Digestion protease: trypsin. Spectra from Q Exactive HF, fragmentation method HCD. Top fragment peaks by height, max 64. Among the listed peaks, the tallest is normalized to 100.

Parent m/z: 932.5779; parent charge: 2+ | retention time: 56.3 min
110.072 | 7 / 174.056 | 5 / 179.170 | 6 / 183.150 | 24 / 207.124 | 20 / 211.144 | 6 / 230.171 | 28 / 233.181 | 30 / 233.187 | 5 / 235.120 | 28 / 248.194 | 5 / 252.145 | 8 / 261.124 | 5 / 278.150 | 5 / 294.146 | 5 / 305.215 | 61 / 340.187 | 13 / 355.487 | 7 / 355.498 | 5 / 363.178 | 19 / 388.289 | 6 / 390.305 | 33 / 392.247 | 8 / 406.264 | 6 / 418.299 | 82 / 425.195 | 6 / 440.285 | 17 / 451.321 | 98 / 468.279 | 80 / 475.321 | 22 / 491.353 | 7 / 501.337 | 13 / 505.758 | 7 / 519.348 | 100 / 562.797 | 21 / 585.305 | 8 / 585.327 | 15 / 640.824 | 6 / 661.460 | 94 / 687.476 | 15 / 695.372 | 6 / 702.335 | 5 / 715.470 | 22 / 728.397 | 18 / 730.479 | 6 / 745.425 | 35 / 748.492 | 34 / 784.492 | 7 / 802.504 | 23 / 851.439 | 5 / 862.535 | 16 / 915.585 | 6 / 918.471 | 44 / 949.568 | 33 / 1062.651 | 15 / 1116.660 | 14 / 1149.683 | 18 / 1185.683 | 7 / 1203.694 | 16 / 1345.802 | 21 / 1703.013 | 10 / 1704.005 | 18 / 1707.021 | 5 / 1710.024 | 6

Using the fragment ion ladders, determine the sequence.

The precursor at m/z 932.5779 with charge 2+ has a neutral mass of 1863.141 Da.

For the y series, read from the C-terminus and start from water plus a proton (19.018):
y1 451.321: +432.303 = K(+304.21)
y3 661.460: +210.139 = a gap that could be L/I + P
y4 748.492: +87.032 = S
y5 862.535: +114.043 = N
y6 949.568: +87.033 = S
y7 1062.651: +113.083 = L/I
y8 1149.683: +87.032 = S
y10 1345.802: +196.119 = a gap that could be P + V
From the last y ion to the intact peptide (MH+): 518.35 = a gap that could be L/I + T, after taking off the terminal +304.21

From the N-terminus, the b series, with one proton (1.007) as its origin:
b1 418.299: +417.292 = L/I with the terminal +304.21
b2 519.348: +101.049 = T
b4 715.470: +196.122 = a gap that could be P + V
b5 802.504: +87.034 = S
b6 915.585: +113.081 = L/I
b8 1116.660: +201.075 = a gap that could be N + S
b9 1203.694: +87.034 = S
MH+ minus water minus the last b ion: 642.44 = a gap, left open

Putting the steps together: (tmtpro)-LT(196.122 Da)SLSNS(210.139 Da)K(tmtpro). This is not a full sequence. Read L as L or I.

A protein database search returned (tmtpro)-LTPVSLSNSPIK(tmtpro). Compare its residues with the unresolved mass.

The gap of 196.122 is PV, calculated 196.121.
The gap of 210.139 is PI, calculated 210.137.
The peptide's calculated mass is 1863.133 Da.

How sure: 0.99
Fragment annotation: 451.321: y1; 661.460: y3; 748.492: y4; 862.535: y5; 949.568: y6; 1062.651: y7; 1149.683: y8; 1345.802: y10; 418.299: b1; 519.348: b2; 715.470: b4; 802.504: b5; 915.585: b6; 1116.660: b8; 1203.694: b9; 730.479: y4-H2O; 501.337: b2-H2O; 784.492: b5-H2O; 1185.683: b9-H2O; 390.305: a1; 491.353: a2; 687.476: a4; 183.150: int. PI-CO; 211.144: int. PI; 305.215: tag ion